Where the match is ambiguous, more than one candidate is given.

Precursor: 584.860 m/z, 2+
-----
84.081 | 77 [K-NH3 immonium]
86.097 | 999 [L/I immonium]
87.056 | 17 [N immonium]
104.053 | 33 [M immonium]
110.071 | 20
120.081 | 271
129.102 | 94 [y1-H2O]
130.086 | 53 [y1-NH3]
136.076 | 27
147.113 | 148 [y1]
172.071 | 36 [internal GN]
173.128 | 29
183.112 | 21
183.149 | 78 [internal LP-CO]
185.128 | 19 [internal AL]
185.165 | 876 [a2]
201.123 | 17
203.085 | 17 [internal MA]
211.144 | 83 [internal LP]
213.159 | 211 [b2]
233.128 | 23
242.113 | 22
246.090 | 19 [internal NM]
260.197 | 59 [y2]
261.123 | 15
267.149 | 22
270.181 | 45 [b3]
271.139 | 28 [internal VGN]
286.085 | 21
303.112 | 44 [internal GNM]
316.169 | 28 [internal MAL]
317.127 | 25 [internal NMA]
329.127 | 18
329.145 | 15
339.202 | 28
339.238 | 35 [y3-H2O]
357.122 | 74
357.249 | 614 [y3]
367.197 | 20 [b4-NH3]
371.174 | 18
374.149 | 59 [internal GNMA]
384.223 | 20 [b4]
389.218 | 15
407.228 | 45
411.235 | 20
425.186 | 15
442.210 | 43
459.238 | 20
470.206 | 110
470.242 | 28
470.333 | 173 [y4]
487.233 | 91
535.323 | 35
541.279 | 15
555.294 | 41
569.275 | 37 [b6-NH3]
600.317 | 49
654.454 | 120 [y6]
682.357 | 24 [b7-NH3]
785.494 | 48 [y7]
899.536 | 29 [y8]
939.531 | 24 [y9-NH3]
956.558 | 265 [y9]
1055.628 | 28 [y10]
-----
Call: LVGNMALLPLK
How sure: 99%
Modified residues: none
Molecular formula: C54H97N13O13S
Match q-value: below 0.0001
Precursor neutral mass: 1167.705 Da
Order not fixed by the main ion series: A6-L7

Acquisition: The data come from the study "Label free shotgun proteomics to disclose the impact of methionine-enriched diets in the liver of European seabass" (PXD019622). The material is from Dicentrarchus labrax. Recorded for this sample: material: liver; time: 85 days of feeding. Proteins were proteolysed with trypsin. What were the spectra measured on? Q Exactive.